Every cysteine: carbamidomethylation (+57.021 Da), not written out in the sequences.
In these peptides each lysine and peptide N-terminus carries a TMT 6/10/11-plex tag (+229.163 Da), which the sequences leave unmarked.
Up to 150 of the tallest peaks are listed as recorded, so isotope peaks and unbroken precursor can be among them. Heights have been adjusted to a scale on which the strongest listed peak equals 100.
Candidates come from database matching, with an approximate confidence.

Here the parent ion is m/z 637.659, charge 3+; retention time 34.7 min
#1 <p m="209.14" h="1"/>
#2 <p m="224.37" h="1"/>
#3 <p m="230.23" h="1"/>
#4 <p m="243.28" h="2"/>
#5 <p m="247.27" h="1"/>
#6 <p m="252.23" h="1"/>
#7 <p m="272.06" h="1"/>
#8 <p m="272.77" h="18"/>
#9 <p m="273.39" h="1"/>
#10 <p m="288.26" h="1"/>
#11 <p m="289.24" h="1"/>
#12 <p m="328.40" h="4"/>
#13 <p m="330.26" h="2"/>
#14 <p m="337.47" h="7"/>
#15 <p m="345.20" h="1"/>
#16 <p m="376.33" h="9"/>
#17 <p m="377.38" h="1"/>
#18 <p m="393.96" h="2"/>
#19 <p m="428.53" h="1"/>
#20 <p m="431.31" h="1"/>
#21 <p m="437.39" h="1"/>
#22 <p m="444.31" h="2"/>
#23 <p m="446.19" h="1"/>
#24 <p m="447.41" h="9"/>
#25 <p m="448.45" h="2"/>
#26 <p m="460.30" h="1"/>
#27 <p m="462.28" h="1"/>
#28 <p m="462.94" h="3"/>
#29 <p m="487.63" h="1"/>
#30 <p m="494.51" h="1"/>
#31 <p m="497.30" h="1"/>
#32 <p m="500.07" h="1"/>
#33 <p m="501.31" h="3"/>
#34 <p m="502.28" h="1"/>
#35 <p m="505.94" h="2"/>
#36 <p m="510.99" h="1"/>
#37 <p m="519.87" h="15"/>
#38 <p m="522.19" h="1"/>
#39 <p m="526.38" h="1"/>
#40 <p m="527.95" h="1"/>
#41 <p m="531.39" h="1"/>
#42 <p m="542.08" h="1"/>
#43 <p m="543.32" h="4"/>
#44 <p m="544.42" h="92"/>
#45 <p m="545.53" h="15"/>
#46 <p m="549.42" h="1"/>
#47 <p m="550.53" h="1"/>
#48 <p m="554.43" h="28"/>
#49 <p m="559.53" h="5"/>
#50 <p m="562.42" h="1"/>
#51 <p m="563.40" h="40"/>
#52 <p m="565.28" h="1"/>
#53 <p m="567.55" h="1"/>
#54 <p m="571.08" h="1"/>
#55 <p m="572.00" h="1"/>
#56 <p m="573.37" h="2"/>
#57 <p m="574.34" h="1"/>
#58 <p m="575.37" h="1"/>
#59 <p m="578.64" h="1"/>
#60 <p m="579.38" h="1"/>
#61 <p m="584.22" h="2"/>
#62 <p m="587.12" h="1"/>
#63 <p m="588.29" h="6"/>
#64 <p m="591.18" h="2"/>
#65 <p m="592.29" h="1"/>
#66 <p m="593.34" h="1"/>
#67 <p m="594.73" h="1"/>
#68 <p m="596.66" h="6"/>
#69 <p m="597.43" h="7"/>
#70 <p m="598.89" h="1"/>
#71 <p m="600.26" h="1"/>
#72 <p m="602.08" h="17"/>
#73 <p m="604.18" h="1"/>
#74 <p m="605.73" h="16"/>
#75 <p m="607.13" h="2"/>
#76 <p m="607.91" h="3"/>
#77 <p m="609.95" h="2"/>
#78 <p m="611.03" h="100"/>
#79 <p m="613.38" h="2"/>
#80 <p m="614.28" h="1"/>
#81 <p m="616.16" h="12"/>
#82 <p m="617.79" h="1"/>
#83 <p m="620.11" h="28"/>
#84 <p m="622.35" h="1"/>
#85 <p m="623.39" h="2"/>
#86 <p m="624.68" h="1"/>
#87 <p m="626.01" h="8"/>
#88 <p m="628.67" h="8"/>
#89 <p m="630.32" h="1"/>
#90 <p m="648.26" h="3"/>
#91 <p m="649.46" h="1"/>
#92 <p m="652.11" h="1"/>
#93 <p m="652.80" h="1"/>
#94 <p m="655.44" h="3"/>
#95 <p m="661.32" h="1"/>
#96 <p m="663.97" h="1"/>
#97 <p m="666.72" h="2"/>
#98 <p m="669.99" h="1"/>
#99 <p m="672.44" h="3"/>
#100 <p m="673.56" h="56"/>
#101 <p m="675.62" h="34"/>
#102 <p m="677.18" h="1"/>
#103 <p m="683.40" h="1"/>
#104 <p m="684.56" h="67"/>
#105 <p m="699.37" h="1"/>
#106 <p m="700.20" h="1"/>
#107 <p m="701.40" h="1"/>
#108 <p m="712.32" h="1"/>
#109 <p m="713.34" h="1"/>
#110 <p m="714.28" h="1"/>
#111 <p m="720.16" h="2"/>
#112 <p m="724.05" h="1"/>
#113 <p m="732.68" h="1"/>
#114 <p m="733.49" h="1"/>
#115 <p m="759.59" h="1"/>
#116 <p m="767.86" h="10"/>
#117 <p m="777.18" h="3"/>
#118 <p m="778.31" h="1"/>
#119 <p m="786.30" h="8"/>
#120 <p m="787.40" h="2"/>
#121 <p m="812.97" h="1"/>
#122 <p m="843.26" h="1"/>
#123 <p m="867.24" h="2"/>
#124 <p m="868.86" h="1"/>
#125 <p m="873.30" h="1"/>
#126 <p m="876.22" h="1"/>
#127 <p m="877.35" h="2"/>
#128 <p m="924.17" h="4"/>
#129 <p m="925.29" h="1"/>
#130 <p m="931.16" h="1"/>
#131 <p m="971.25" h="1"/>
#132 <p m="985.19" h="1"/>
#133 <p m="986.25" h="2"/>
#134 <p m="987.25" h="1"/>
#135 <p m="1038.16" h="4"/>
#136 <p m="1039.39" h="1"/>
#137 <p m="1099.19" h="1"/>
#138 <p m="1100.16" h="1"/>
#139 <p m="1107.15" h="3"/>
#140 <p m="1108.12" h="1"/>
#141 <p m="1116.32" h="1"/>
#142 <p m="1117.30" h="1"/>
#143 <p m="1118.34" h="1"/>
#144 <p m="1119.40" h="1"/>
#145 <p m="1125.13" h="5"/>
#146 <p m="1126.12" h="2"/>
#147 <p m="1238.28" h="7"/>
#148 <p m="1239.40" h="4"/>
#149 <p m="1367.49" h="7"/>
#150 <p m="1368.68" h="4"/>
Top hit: DGVM[+15.9949]EM[+15.9949]NSIEPAK
Match probability: 99%
Calculated mass: 1909.9531 Da | Share of listed intensity explained: 68% | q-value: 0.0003 | Neutral mass: 1909.955 Da | Order not shown by the fragments: D1-V3, E5-M6
Peak assignments: 272.77 y3++ | 337.47 y4++ | 376.33 y1 | 377.38 y1 isotope | 393.96 y5++ | 447.41 y2 | 448.45 y2 isotope | 462.94 b6++ | 501.31 b3 | 502.28 b3 isotope | 519.87 b7++ | 544.42 y3 | 545.53 y3 isotope | 554.43 b8-H2O++ | 563.40 b8++ | 611.03 b9-H2O++ | 620.11 b9++ | 648.26 b4 | 649.46 b4 isotope | 655.44 y4-H2O | 673.56 y4 | 675.62 b10-H2O++ | 684.56 b10++ | 1367.49 b10 | 1368.68 b10 isotope

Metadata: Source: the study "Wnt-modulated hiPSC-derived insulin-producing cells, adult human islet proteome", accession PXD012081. The material is from Homo sapiens. Recorded for this sample: run type: fraction series; material: hiPSC-derived pancreatic endocrine cells and adult pancreatic islets (mixed in TMT pool); extract: basic pH reversed-phase peptide fraction. Digestion was done with trypsin. The mass spectrometer used was Orbitrap Fusion, with CID as the fragmentation method. Fragment masses are of low resolution, good to about 0.5 m/z.